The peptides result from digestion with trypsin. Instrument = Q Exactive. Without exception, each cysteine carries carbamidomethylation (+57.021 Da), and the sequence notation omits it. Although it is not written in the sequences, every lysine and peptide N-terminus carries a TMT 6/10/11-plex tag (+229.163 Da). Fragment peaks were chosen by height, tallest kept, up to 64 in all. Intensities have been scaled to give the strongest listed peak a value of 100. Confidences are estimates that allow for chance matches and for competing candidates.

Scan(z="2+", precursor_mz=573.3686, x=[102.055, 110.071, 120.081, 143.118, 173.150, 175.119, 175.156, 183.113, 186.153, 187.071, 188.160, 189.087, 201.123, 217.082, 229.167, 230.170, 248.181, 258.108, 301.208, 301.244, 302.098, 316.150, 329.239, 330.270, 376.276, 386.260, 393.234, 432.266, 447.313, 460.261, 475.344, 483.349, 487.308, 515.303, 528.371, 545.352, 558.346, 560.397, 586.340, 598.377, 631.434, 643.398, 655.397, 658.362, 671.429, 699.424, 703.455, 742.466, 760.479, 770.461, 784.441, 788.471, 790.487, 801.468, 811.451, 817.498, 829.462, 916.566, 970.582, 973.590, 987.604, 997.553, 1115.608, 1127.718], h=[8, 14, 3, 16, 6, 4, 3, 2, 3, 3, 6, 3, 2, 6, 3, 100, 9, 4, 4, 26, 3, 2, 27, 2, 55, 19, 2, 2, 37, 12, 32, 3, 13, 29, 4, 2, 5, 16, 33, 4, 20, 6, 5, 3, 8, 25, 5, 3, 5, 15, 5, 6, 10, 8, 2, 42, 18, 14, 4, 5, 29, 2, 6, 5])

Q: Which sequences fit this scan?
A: VGEAIAK (99%)

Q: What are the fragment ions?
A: 102.06 immonium E, 187.07 internal-GE, 230.17 cleaved tag, 258.11 internal-GEA, 301.24 a1, 329.24 b1, 376.28 y1, 386.26 b2, 447.31 y2, 487.31 a3, 515.30 b3, 558.35 a4, 560.40 y3, 586.34 b4, 631.43 y4, 671.43 a5, 699.42 b5, 742.47 y5-H2O, 760.48 y5, 770.46 b6, 817.50 y6

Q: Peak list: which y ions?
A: y1, y2, y3, y4, y5 and y6.

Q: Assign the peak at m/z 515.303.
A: The ion observed at m/z 515.303 is b3. It represents the first 3 residues (VGE), charge 1+.